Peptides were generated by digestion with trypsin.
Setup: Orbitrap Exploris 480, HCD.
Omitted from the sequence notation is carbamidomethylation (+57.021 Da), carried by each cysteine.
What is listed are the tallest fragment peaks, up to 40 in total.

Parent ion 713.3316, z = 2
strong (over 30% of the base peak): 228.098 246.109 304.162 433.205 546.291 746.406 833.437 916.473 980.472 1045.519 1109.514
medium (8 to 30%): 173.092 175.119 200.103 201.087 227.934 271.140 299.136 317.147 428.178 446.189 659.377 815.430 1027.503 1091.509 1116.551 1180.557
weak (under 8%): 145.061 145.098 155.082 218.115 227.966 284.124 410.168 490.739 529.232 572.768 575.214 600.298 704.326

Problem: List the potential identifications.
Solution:
1. SGTAEM[Oxidation]SSILEER	high

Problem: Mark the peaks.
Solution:
ion	m/z
y1+	175.119
y2+	304.162
y3+	433.205
y4+	546.291
y5+	659.377
y6+	746.406
y7+	833.437
y8+	980.472
y8++	490.739
y9+	1109.514
y10+	1180.557
b2+	145.061
b3+	246.109
b4+	317.147
b5+	446.189
y7-H2O+	815.430
y8-CH4SO+	916.473
y9-CH4SO+	1045.519
y9-H2O+	1091.509
y10-CH4SO+	1116.551
b3-H2O+	228.098
b4-H2O+	299.136
b5-H2O+	428.178
b6-H2O+	575.214
a3+	218.115
precursor-H2O++	704.326
internal-TA-CO	145.098
internal-TA-H2O	155.082
internal-TA	173.092
internal-AE	201.087